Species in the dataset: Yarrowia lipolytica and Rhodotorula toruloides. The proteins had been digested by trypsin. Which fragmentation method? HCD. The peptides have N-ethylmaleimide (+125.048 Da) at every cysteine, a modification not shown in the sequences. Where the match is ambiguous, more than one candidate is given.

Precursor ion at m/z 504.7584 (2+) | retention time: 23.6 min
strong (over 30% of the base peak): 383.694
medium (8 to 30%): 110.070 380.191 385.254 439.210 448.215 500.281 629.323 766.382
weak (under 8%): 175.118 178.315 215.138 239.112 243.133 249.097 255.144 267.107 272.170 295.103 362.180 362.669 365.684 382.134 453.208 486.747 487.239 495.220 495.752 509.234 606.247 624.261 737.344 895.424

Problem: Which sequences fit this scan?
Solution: LEHEDLPR, probability 99%

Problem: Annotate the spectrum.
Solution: 175.118 y1, 272.170 y2, 385.254 y3, 500.281 y4, 629.323 y5, 766.382 y6, 383.694 y6^2, 895.424 y7, 448.215 y7^2, 243.133 b2, 380.191 b3, 509.234 b4, 624.261 b5, 737.344 b6, 255.144 y2-NH3, 439.210 y7-H2O^2, 362.180 b3-H2O, 606.247 b5-H2O, 215.138 a2, 495.752 parent-H2O^2, 239.112 EH-CO internal, 249.097 EH-H2O internal, 267.107 EH internal, 382.134 HED internal, 495.220 HEDL internal, 110.070 imm. H

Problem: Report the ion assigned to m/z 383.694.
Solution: The annotation at m/z 383.694 is y6^2, which stands for the last 6 residues (HEDLPR), charge 2+.

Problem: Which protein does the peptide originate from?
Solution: Actin cytoskeleton-regulatory complex protein PAN1 (RHTO0S_09e05666g, A0A061B9I6, Rhodotorula toruloides), residues 446 to 453; number of other genes with the same peptide: 2.

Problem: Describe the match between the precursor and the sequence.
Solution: The computed m/z is 504.7591; the error is therefore -1.3 ppm.